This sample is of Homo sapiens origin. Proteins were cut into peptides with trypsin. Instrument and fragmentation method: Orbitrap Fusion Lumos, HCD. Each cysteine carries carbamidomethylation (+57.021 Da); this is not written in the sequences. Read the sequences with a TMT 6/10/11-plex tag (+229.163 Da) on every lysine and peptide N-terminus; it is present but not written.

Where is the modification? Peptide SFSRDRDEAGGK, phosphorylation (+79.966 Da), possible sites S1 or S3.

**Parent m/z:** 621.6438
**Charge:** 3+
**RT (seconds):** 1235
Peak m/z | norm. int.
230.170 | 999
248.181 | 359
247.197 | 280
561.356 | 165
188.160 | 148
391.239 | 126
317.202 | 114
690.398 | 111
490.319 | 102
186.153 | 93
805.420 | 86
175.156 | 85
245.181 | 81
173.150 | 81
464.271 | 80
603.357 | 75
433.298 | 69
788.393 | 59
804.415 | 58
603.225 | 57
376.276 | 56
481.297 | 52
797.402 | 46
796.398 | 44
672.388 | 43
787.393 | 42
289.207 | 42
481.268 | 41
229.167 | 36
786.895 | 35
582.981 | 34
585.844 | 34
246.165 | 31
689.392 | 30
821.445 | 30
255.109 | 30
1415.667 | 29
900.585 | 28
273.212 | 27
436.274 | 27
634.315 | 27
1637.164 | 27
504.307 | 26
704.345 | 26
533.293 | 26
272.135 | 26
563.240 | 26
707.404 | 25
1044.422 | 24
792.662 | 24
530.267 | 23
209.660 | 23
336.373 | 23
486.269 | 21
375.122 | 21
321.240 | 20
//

The residue carrying it is S3: SFS[+79.9663]RDRDEAGGK. S3 accounts for b1 at 317.202 and b2 at 464.271, which S1 cannot do.

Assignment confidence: almost certain
Ion assignments: [(230.170, "cleaved tag"), (289.207, "a1"), (317.202, "b1"), (376.276, "y1"), (433.298, "y2"), (436.274, "a2"), (464.271, "b2"), (481.268, "y7^2"), (490.319, "y3"), (530.267, "y8-NH3^2"), (533.293, "b3-H3PO4"), (561.356, "y4"), (672.388, "y5-H2O"), (689.392, "b4-H3PO4"), (690.398, "y5"), (788.393, "y6-NH3"), (804.415, "b5-H3PO4"), (805.420, "y6")]